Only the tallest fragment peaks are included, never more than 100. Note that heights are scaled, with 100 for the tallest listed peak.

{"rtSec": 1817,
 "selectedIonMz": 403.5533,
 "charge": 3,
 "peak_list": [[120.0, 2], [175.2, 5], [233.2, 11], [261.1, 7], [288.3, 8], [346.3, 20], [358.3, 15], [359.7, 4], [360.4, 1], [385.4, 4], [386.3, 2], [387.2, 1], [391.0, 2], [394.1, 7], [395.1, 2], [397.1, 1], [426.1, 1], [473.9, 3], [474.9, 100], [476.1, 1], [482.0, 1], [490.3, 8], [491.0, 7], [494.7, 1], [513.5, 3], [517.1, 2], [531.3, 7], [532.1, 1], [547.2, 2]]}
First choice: FIGNVYDKPR (75%)
Observed mass: 1207.638 Da
Marked peaks:
175.2: y1
233.2: a2
261.1: b2
474.9: y8++

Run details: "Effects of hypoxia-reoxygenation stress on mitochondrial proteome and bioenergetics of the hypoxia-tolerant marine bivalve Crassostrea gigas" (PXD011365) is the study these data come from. Taxonomy: Magallana gigas. Sample details: material: gill mitochondria. Digestion was done with trypsin. Ion dissociation was performed by CID. Fragment tolerance: 0.5 m/z.